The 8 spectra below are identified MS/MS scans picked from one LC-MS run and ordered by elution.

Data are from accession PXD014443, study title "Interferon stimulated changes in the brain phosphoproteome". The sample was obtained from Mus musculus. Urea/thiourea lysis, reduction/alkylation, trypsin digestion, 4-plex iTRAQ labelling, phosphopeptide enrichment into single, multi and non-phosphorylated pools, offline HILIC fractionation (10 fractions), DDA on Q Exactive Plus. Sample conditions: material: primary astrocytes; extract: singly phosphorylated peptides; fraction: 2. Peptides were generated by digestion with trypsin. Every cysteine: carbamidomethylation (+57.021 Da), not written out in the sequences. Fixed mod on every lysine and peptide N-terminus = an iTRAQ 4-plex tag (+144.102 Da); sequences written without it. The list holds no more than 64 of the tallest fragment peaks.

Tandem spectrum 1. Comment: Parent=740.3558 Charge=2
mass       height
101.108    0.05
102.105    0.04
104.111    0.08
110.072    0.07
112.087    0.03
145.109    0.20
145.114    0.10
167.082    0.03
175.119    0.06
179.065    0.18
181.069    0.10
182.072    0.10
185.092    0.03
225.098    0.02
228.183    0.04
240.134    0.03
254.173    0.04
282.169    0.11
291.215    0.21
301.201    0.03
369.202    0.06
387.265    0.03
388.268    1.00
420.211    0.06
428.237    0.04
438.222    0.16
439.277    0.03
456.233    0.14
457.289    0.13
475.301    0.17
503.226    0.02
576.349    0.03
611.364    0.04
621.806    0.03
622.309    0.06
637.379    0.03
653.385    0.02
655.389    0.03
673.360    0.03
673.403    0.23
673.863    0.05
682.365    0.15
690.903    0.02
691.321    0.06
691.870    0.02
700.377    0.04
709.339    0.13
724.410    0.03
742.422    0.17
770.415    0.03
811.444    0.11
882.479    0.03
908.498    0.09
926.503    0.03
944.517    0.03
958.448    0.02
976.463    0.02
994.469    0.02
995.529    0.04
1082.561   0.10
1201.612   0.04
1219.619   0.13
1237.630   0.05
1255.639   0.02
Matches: {"HSSPSS(ph)PTSPK": "90%", "HSS(ph)PSSPTSPK": "5%"}
These differ only in where the modification sits.
Peaks accounted for for the first candidate: Imm-H 110.072 | intact tag 145.109 | int(SP-H2O) 167.082 | int(SP) 185.092 | a1 254.173 | b1 282.169 | y1 291.215 | b2 369.202 | y2 388.268 | a3 428.237 | b3-H2O 438.222 | b3 456.233 | y3-H2O 457.289 | y3 475.301 | y4 576.349 | b5-H2O 622.309 | y5-H2O 655.389 | y5 673.403 | b6-H3PO4 709.339 | y6-H3PO4 742.422 | y8-H3PO4 926.503 | b9-H3PO4 994.469

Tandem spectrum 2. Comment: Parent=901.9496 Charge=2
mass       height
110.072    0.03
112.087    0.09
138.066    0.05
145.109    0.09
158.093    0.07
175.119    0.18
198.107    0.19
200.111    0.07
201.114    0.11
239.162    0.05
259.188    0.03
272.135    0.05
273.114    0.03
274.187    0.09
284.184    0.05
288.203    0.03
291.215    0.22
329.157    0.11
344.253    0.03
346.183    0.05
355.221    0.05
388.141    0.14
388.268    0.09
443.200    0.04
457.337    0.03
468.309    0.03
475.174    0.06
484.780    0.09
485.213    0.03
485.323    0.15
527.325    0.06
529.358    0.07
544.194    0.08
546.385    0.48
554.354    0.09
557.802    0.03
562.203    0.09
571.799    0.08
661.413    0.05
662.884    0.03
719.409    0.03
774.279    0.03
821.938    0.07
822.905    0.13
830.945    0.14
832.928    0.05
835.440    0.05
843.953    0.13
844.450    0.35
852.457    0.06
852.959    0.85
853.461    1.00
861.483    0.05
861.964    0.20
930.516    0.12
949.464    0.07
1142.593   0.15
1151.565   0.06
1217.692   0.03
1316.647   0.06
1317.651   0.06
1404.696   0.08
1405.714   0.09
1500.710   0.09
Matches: {"RALS(ph)TTSTSTINGNR": "85%", "something unlisted": "15%"}
Peaks accounted for: Imm-R-NH3 112.087 | intact tag 145.109 | y1-NH3 158.093 | y1 175.119 | y2-NH3 272.135 | y3-NH3 329.157 | a2 344.253 | y3 346.183 | b2-NH3 355.221 | y4-NH3 443.200 | a3 457.337 | b3-NH3 468.309 | b4-H3PO4 554.354 | precursor-H3PO4 2+ 852.959 | precursor-H3PO4 2+ isotope 853.461 | y9 949.464 | y11 1151.565 | y14-H3PO4 1404.696

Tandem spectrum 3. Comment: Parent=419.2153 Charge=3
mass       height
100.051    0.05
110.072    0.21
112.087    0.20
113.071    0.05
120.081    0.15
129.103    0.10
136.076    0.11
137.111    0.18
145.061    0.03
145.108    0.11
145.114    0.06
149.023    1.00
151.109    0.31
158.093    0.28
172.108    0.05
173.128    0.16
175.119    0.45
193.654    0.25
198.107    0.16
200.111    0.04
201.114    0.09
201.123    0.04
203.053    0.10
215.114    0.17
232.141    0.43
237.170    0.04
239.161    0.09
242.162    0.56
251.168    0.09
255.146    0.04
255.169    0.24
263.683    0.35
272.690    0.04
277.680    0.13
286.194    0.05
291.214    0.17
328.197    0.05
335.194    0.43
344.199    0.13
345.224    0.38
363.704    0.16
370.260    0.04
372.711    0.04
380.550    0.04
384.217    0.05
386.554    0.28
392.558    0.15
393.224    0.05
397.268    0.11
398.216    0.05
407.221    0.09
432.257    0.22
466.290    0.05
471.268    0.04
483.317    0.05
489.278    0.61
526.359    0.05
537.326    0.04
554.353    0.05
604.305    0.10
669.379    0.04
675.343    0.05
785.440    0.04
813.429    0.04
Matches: {"RLS(ph)ADGSLGR": "99%"}
Peaks accounted for: Imm-R-NH3 112.087 | int(GS) 145.061 | intact tag 145.108 | b1 2+ 151.109 | y1-NH3 158.093 | int(SL-CO) 173.128 | y1 175.119 | int(SL) 201.123 | y2-NH3 215.114 | y2 232.141 | b3-H3PO4 2+ 242.162 | b4-H3PO4 2+ 277.680 | y3-NH3 328.197 | b5-H3PO4 2+ 335.194 | y3 345.224 | b6-H3PO4 2+ 363.704 | precursor-H3PO4 3+ 386.554 | b2-NH3 397.268 | b7-H3PO4 2+ 407.221 | y4 432.257 | y5-H2O 471.268 | b3-H3PO4 483.317 | y5 489.278 | b4-H3PO4 554.353 | y6 604.305 | b5-H3PO4 669.379 | y7 675.343 | b7-H3PO4 813.429

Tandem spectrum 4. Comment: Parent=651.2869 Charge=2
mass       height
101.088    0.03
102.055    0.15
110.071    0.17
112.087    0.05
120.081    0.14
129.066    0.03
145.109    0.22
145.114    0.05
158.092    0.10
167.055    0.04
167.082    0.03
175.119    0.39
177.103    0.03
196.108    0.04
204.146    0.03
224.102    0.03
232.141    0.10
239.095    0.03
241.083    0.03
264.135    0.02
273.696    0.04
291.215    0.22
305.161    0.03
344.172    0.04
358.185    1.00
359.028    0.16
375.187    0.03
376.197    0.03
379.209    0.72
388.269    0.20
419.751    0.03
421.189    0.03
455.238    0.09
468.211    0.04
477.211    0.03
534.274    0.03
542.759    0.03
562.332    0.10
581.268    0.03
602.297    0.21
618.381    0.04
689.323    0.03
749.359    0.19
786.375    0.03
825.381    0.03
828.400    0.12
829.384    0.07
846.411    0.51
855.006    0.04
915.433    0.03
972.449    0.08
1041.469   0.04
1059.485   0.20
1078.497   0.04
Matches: {"SGS(ph)PPASDGFR": "99%"}
Peaks accounted for: Imm-R-NH3 112.087 | Imm-F 120.081 | intact tag 145.109 | y1-NH3 158.092 | y1 175.119 | a1 204.146 | b1 232.141 | y2-NH3 305.161 | b3-H3PO4 358.185 | y7 2+ 375.187 | y3 379.209 | b4-H3PO4 455.238 | int(PPASD) 468.211 | y4-NH3 477.211 | y5 581.268 | precursor-H3PO4 2+ 602.297 | y7 749.359 | b8-H3PO4 825.381 | y8-H2O 828.400 | y8-NH3 829.384 | y8 846.411 | y9-H3PO4 915.433 | y10-H3PO4 972.449

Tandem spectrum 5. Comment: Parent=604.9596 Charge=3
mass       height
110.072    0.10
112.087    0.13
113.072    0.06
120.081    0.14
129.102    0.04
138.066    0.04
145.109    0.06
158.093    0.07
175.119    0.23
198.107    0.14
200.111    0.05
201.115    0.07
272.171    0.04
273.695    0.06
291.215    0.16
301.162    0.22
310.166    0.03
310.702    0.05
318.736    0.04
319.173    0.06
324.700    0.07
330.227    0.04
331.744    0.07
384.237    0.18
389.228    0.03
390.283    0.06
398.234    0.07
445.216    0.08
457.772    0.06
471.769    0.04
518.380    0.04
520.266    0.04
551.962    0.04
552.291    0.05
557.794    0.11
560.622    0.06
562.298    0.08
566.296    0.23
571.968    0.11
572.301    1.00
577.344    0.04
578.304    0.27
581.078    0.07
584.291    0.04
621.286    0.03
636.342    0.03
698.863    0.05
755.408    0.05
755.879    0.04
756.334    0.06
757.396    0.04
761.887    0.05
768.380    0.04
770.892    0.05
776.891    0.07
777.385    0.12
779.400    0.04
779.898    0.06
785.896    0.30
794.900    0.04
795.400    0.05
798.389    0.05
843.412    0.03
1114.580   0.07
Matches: {"GKSSFFGDRGS(ph)GSR": "95%"}
Peaks accounted for: Imm-R-NH3 112.087 | Imm-F 120.081 | intact tag 145.109 | y1-NH3 158.093 | y1 175.119 | y3-H2O 301.162 | y3 319.173 | b4 2+ 324.700 | b5-H2O 2+ 389.228 | b5 2+ 398.234 | y5-H3PO4 445.216 | b6 2+ 471.769 | b8 2+ 557.794 | precursor-H3PO4 3+ 572.301 | y12-H3PO4 2+ 621.286 | b11-H3PO4 2+ 698.863 | b13-H3PO4 2+ 770.892 | b8 1114.580

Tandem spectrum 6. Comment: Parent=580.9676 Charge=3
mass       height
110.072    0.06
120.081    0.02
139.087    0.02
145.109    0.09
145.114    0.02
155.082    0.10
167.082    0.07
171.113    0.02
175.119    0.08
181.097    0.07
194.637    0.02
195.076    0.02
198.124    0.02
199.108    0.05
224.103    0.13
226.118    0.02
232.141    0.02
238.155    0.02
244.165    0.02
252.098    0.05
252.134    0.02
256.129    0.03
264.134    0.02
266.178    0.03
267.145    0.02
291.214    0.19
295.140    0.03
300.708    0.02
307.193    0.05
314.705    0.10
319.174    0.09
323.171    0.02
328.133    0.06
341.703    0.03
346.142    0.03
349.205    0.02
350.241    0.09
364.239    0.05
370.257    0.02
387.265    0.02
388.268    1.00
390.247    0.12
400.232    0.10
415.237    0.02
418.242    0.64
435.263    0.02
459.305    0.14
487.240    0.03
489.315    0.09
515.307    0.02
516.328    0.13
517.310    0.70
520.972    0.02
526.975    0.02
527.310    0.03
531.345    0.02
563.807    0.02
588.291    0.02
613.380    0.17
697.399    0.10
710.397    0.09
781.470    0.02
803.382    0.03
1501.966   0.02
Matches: {"SSVVPTM(ox)VS(ph)PGAPK": "90%", "SSVVPT(ph)M(ox)VSPGAPK": "5%"}
These differ only in where the modification sits.
Peaks accounted for for the first candidate: intact tag 145.109 | int(PG) 155.082 | int(PT-CO) 171.113 | int(PT-H2O) 181.097 | y2 2+ 194.637 | int(PT) 199.108 | int(PGA) 226.118 | b1 232.141 | y1 291.214 | y5 2+ 307.193 | b2 319.174 | int(PGAP) 323.171 | int(PTM(ox)-H2O) 328.133 | y6-H3PO4 2+ 341.703 | int(PTM(ox)) 346.142 | y2-H2O 370.257 | y2 388.268 | a3 390.247 | b3-H2O 400.232 | b3 418.242 | y3 459.305 | a4 489.315 | y4 516.328 | b4 517.310 | y10-H3PO4 2+ 563.807 | y5 613.380 | b6-H2O 697.399 | y7-H3PO4 781.470

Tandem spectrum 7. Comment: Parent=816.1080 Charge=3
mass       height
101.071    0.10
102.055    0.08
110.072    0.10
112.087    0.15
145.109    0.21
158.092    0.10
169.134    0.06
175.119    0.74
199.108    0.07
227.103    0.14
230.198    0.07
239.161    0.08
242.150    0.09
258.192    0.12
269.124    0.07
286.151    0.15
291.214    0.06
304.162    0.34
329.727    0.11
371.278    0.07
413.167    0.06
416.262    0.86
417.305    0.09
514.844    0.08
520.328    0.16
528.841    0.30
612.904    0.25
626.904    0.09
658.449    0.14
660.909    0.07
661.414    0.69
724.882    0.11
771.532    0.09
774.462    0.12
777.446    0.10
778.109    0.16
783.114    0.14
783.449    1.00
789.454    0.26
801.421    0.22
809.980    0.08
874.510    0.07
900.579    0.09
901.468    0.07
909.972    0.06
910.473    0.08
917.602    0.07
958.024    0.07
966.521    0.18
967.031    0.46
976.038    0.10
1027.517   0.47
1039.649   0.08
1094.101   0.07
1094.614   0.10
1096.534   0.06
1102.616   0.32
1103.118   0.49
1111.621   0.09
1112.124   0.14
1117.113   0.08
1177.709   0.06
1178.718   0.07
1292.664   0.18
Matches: {"KLQLERPVS(ph)PEAQADLQR": "99%"}
Peaks accounted for: Imm-Q 101.071 | Imm-E 102.055 | Imm-R-NH3 112.087 | intact tag 145.109 | y1-NH3 158.092 | y1 175.119 | int(PE-CO) 199.108 | int(PE) 227.103 | int(LQ) 242.150 | y2-NH3 286.151 | b3 2+ 329.727 | y3 416.262 | b1 417.305 | b6-NH3 2+ 520.328 | b6 2+ 528.841 | b8 2+ 626.904 | b3 658.449 | b9-H3PO4 2+ 661.414 | y13-H3PO4 2+ 724.882 | b4 771.532 | b11-H3PO4 2+ 774.462 | precursor-H3PO4 3+ 783.449 | y7 801.421 | b12-H3PO4 2+ 809.980 | b5 900.579 | y16-H3PO4 2+ 909.972 | y16-H3PO4 2+ isotope 910.473 | y17-H3PO4 2+ 966.521 | y9 1027.517 | b6-NH3 1039.649 | y10-H3PO4 1096.534 | y12-H3PO4 1292.664

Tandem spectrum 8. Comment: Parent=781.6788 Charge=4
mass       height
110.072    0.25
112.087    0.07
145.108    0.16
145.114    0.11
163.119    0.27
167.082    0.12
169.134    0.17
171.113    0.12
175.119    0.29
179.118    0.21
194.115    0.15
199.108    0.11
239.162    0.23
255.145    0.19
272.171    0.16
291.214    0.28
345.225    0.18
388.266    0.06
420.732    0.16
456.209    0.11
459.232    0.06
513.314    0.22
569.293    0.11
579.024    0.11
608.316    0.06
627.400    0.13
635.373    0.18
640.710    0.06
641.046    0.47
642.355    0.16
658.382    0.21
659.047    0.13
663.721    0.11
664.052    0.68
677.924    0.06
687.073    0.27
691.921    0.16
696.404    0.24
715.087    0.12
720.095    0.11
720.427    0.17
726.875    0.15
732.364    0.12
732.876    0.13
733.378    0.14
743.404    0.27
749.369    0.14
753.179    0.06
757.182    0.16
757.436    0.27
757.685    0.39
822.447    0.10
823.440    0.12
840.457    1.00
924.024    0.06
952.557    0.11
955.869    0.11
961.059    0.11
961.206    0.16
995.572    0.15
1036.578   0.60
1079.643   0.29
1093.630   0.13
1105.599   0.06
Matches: {"QIRPLTQKEPVRADS(ph)PVPTEQLPR": "90%"}
Peaks accounted for: Imm-R-NH3 112.087 | intact tag 145.108 | int(PT-CO) 171.113 | y1 175.119 | int(PT) 199.108 | y2-NH3 255.145 | y2 272.171 | y7 2+ 420.732 | int(PTEQ) 456.209 | y4 513.314 | int(PTEQL) 569.293 | b12 3+ 579.024 | b8 2+ 627.400 | b14 3+ 641.046 | y5 642.355 | b9 2+ 691.921 | y6 743.404 | precursor-H3PO4 4+ 757.182 | precursor-H3PO4 4+ isotope 757.436 | precursor-H3PO4 4+ 2nd isotope 757.685 | y7-H2O 822.447 | y7 840.457 | b14-NH3 2+ 952.557 | b14 2+ 961.059 | b15-H3PO4 2+ 995.572 | y9 1036.578 | b17-H3PO4 2+ 1093.630 | y10-H3PO4 1105.599